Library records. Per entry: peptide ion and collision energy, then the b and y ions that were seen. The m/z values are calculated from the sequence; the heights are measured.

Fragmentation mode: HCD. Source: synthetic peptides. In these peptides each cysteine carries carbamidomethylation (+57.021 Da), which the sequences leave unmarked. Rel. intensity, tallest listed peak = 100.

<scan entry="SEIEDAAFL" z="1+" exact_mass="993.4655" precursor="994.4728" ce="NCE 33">
<ms2>
  <pt mz="217.0819" intensity="100" ann="b(2)"/>
  <pt mz="279.1703" intensity="22" ann="y(2)"/>
  <pt mz="330.1660" intensity="48" ann="b(3)"/>
  <pt mz="350.2074" intensity="1" ann="y(3)"/>
  <pt mz="459.2086" intensity="22" ann="b(4)"/>
  <pt mz="574.2355" intensity="21" ann="b(5)"/>
  <pt mz="645.2726" intensity="24" ann="b(6)"/>
  <pt mz="716.3098" intensity="15" ann="b(7)"/>
  <pt mz="863.3781" intensity="2" ann="b(8)"/>
</ms2>
</scan>

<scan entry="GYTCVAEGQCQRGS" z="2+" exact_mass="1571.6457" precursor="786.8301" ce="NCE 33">
<ms2>
  <pt mz="221.0921" intensity="21" ann="b(2)"/>
  <pt mz="319.1725" intensity="9" ann="y(3)"/>
  <pt mz="322.1397" intensity="15" ann="b(3)"/>
  <pt mz="447.2310" intensity="9" ann="y(4)"/>
  <pt mz="482.1704" intensity="5" ann="b(4)"/>
  <pt mz="581.2388" intensity="4" ann="b(5)"/>
  <pt mz="607.2617" intensity="19" ann="y(5)"/>
  <pt mz="626.2639" intensity="1" ann="y(11)^2"/>
  <pt mz="652.2759" intensity="2" ann="b(6)"/>
  <pt mz="735.3203" intensity="8" ann="y(6)"/>
  <pt mz="781.3185" intensity="1" ann="b(7)"/>
  <pt mz="792.3417" intensity="64" ann="y(7)"/>
  <pt mz="921.3843" intensity="45" ann="y(8)"/>
  <pt mz="992.4214" intensity="100" ann="y(9)"/>
  <pt mz="1091.4899" intensity="29" ann="y(10)"/>
  <pt mz="1251.5205" intensity="14" ann="y(11)"/>
  <pt mz="1352.5681" intensity="5" ann="y(12)"/>
</ms2>
</scan>

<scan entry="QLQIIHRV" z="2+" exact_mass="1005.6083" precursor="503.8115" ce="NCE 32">
<ms2>
  <pt mz="118.0863" intensity="2" ann="y(1)"/>
  <pt mz="242.1499" intensity="23" ann="b(2)"/>
  <pt mz="262.6688" intensity="3" ann="y(4)^2"/>
  <pt mz="274.1874" intensity="23" ann="y(2)"/>
  <pt mz="319.2108" intensity="4" ann="y(5)^2"/>
  <pt mz="370.2085" intensity="14" ann="b(3)"/>
  <pt mz="383.2401" intensity="3" ann="y(6)^2"/>
  <pt mz="411.2463" intensity="66" ann="y(3)"/>
  <pt mz="439.7822" intensity="5" ann="y(7)^2"/>
  <pt mz="445.2720" intensity="30" ann="b(7)^2"/>
  <pt mz="483.2926" intensity="3" ann="b(4)"/>
  <pt mz="524.3303" intensity="88" ann="y(4)"/>
  <pt mz="637.4144" intensity="73" ann="y(5)"/>
  <pt mz="765.4730" intensity="100" ann="y(6)"/>
  <pt mz="878.5571" intensity="10" ann="y(7)"/>
  <pt mz="889.5366" intensity="2" ann="b(7)"/>
</ms2>
</scan>

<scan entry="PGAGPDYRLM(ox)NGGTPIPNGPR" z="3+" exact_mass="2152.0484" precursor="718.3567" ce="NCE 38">
<ms2>
  <pt mz="155.0815" intensity="100" ann="b(2)"/>
  <pt mz="175.1190" intensity="10" ann="y(1)"/>
  <pt mz="226.1186" intensity="34" ann="b(3)"/>
  <pt mz="270.6481" intensity="3" ann="y(5)^2"/>
  <pt mz="272.1717" intensity="7" ann="y(2)"/>
  <pt mz="283.1401" intensity="16" ann="b(4)"/>
  <pt mz="329.1932" intensity="9" ann="y(3)"/>
  <pt mz="443.2361" intensity="5" ann="y(4)"/>
  <pt mz="495.2198" intensity="5" ann="b(6)"/>
  <pt mz="540.2889" intensity="63" ann="y(5)"/>
  <pt mz="653.3729" intensity="5" ann="y(6)"/>
  <pt mz="748.3936" intensity="3" ann="y(14)^2"/>
  <pt mz="750.4257" intensity="62" ann="y(7)"/>
  <pt mz="814.3842" intensity="2" ann="b(8)"/>
  <pt mz="829.9252" intensity="15" ann="y(15)^2"/>
  <pt mz="851.4734" intensity="4" ann="y(8)"/>
  <pt mz="908.4948" intensity="6" ann="y(9)"/>
  <pt mz="935.9651" intensity="4" ann="y(17)^2"/>
  <pt mz="964.4758" intensity="5" ann="y(18)^2"/>
  <pt mz="965.5163" intensity="11" ann="y(10)"/>
  <pt mz="999.9943" intensity="3" ann="y(19)^2"/>
  <pt mz="1028.5051" intensity="11" ann="y(20)^2"/>
  <pt mz="1074.5037" intensity="2" ann="b(10)"/>
  <pt mz="1079.5592" intensity="8" ann="y(11)"/>
  <pt mz="1226.5946" intensity="1" ann="y(12)"/>
</ms2>
</scan>

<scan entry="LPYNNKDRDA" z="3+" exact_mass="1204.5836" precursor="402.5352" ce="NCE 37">
<ms2>
  <pt mz="359.6776" intensity="10" ann="y(6)^2"/>
  <pt mz="361.1830" intensity="48" ann="y(3)"/>
  <pt mz="416.6990" intensity="14" ann="y(7)^2"/>
  <pt mz="476.2100" intensity="67" ann="y(4)"/>
  <pt mz="498.2307" intensity="29" ann="y(8)^2"/>
  <pt mz="546.7571" intensity="13" ann="y(9)^2"/>
  <pt mz="604.3049" intensity="39" ann="y(5)"/>
  <pt mz="718.3478" intensity="52" ann="y(6)"/>
  <pt mz="832.3907" intensity="100" ann="y(7)"/>
  <pt mz="995.4541" intensity="66" ann="y(8)"/>
</ms2>
</scan>

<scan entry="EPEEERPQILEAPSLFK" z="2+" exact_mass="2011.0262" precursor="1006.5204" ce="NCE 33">
<ms2>
  <pt mz="147.1128" intensity="46" ann="y(1)"/>
  <pt mz="227.1026" intensity="5" ann="b(2)"/>
  <pt mz="294.1812" intensity="100" ann="y(2)"/>
  <pt mz="356.1452" intensity="3" ann="b(3)"/>
  <pt mz="407.2653" intensity="25" ann="y(3)"/>
  <pt mz="485.1878" intensity="2" ann="b(4)"/>
  <pt mz="494.2973" intensity="8" ann="y(4)"/>
  <pt mz="554.7671" intensity="2" ann="b(9)^2"/>
  <pt mz="573.3319" intensity="7" ann="y(10)^2"/>
  <pt mz="591.3501" intensity="84" ann="y(5)"/>
  <pt mz="611.3091" intensity="11" ann="b(10)^2"/>
  <pt mz="662.3872" intensity="33" ann="y(6)"/>
  <pt mz="675.8304" intensity="10" ann="b(11)^2"/>
  <pt mz="699.9088" intensity="6" ann="y(12)^2"/>
  <pt mz="711.3490" intensity="9" ann="b(12)^2"/>
  <pt mz="759.8754" intensity="1" ann="b(13)^2"/>
  <pt mz="764.4301" intensity="10" ann="y(13)^2"/>
  <pt mz="770.3315" intensity="16" ann="b(6)"/>
  <pt mz="791.4298" intensity="9" ann="y(7)"/>
  <pt mz="803.3914" intensity="4" ann="b(14)^2"/>
  <pt mz="828.9514" intensity="5" ann="y(14)^2"/>
  <pt mz="859.9334" intensity="2" ann="b(15)^2"/>
  <pt mz="893.4727" intensity="3" ann="y(15)^2"/>
  <pt mz="904.5139" intensity="8" ann="y(8)"/>
  <pt mz="933.4677" intensity="4" ann="b(16)^2"/>
  <pt mz="941.9991" intensity="32" ann="y(16)^2"/>
  <pt mz="1017.5979" intensity="3" ann="y(9)"/>
  <pt mz="1108.5270" intensity="11" ann="b(9)"/>
  <pt mz="1221.6110" intensity="28" ann="b(10)"/>
  <pt mz="1242.7092" intensity="11" ann="y(11)"/>
  <pt mz="1350.6536" intensity="63" ann="b(11)"/>
  <pt mz="1398.8103" intensity="2" ann="y(12)"/>
  <pt mz="1421.6907" intensity="55" ann="b(12)"/>
  <pt mz="1527.8529" intensity="2" ann="y(13)"/>
  <pt mz="1605.7755" intensity="11" ann="b(14)"/>
  <pt mz="1656.8955" intensity="1" ann="y(14)"/>
  <pt mz="1718.8595" intensity="15" ann="b(15)"/>
  <pt mz="1865.9280" intensity="6" ann="b(16)"/>
</ms2>
</scan>